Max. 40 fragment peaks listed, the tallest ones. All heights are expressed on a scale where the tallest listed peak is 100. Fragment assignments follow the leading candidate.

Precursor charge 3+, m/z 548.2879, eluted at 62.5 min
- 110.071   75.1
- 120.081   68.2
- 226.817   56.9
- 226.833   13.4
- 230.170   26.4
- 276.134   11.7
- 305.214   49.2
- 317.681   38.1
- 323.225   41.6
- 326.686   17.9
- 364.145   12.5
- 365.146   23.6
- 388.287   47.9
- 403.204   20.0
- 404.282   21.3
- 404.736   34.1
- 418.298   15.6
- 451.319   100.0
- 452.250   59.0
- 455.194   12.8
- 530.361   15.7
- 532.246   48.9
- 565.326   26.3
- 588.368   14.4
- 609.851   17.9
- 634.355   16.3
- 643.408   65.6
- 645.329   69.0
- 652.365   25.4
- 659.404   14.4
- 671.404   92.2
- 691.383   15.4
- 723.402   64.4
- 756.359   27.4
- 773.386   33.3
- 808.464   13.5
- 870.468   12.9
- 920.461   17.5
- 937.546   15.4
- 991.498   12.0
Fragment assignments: 403.204 = y3 +NNR, 532.246 = y4 +E, 645.329 = y5 +L, 773.386 = y6 +Q, 920.461 = y7 +F, 991.498 = y8 +A, 452.250 = b1 +[TMTpro]-M[Oxidation], 565.326 = b2 +L, 652.365 = b3 +S, 723.402 = b4 +A, 870.468 = b5 +F, 756.359 = y6-NH3, 588.368 = b3-CH4SO, 634.355 = b3-H2O, 659.404 = b4-CH4SO, 120.081 = imm. F, 305.214 = cleaved tag
Rank 1: [TMTpro]-M[Oxidation]LSAFQLENNR
ID confidence: confident
Competing matches: none
Modifications: a TMTpro tag on the N-terminus and oxidation on M1 | Molecular formula: C64[13C]7H116N18[15N]2O22S | Theoretical neutral mass: 1641.8469 Da | Error: -3.1 ppm | Intensity explained: 42% | Neutral mass: 1641.842 Da | Residues the ladder does not order: N9-R11

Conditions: The proteins underwent trypsin digestion. Mass spectrometer used: Orbitrap Fusion Lumos.